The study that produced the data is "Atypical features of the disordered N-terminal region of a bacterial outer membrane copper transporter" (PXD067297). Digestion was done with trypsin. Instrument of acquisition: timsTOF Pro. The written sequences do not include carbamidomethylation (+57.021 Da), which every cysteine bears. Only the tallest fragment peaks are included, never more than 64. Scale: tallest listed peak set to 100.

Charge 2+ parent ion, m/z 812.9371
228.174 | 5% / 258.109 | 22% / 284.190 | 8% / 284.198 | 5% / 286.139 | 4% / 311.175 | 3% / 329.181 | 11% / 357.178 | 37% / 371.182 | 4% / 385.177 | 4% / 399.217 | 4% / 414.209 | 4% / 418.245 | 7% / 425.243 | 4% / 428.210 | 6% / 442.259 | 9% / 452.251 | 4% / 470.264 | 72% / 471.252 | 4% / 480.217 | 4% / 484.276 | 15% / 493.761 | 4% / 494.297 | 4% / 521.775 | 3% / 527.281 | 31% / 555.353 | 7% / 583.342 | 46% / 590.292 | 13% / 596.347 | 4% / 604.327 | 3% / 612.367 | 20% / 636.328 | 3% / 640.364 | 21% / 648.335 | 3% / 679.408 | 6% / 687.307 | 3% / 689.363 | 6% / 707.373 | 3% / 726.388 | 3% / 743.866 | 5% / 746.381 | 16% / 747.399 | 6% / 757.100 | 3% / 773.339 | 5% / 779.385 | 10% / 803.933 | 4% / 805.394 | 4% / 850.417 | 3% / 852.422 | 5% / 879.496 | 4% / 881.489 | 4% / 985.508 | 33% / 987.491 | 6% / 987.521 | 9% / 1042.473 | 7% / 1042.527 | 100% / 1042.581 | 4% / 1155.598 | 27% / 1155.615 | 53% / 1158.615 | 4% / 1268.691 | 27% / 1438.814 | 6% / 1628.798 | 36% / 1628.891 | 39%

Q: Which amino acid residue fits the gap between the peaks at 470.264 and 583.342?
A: Gap of 113.078 observed, consistent with residue mass 113.084 for leucine or isoleucine (L/I).

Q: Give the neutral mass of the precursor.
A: The value is 1623.860 Da, the product of (m/z − 1.00728) and 2.

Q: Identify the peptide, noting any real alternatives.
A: ADAVIIGPAAGVGDATAR 99%

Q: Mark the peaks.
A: 1042.527 (y12+), 470.264 (b5+), 1155.615 (y13+), 583.342 (b6+), 357.178 (b4+), 985.508 (y11+), 1268.691 (y14+), 258.109 (b3+), 640.364 (b7+), 746.381 (y8+), 590.292 (y6+), 329.181 (a4+), 418.245 (y4+), 555.353 (a6+), 689.363 (y7+), 1438.814 (y16+), 284.198 (AVI internal), 879.496 (b10+), 452.251 (b5-H2O+), 286.139 (DAV internal), 803.933 (p-H2O++), 521.775 (y12++)

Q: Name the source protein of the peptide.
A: Bifunctional NAD(P)H-hydrate repair enzyme (nnrE, A0A0H3C9N6), residues 300 to 317.

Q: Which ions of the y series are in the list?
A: y4, y6, y7, y8, y11, y12, y13, y14 and y16.

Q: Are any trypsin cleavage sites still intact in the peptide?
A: There are none.

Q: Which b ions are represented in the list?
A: b3, b4, b5, b6, b7 and b10.